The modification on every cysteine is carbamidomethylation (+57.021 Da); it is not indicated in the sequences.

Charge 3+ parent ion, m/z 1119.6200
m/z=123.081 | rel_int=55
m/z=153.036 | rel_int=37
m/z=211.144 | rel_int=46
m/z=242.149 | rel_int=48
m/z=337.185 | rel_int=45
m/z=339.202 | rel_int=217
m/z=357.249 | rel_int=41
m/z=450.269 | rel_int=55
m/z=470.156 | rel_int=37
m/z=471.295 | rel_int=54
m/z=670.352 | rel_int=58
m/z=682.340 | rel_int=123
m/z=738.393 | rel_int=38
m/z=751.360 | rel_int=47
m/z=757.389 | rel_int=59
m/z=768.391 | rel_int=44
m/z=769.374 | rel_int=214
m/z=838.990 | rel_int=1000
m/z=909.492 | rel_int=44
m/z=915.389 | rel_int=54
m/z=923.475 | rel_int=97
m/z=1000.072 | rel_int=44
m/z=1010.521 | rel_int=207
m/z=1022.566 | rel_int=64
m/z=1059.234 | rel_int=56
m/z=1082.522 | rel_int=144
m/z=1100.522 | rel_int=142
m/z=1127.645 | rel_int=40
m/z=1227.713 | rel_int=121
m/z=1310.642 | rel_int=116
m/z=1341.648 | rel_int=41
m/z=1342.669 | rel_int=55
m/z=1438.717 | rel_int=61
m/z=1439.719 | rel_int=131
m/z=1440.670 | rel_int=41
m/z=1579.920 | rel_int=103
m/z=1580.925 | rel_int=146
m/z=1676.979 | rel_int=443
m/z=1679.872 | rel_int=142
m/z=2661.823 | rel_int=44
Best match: LQPPSGTELSPFSPIQPPAAITQVMLLANPLK isolated at M+1
Posterior probability: 90%
Formula: C154H251N37O44S | Explained intensity: 67% | Cleavages seen: 12 of 31 | Organism: Homo sapiens | Precursor neutral mass: 3355.838 Da (M+1 peak)
Assignments: 211.144 -> internal PI, 242.149 -> b2+, 337.185 -> internal PPAA, 339.202 -> b3+, 357.249 -> y3+, 450.269 -> y8++, 471.295 -> y4+, 670.352 -> internal PFSPIQ, 838.990 -> y16++, 923.475 -> b9+, 1010.521 -> b10+, 1227.713 -> y11+, 1341.648 -> b13+, 1438.717 -> b14+, 1439.719 -> b14+ M+1, 1579.920 -> y15+, 1580.925 -> y15+ M+1, 1676.979 -> y16+, 1679.872 -> b16+

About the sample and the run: The sample was obtained from Homo sapiens. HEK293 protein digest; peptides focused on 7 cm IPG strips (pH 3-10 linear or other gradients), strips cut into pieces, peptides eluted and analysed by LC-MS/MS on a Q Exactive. Sample details: run type: fraction series; strain: HEK293; material: cells; fraction: 10. The protease used was trypsin. Which fragmentation method? HCD.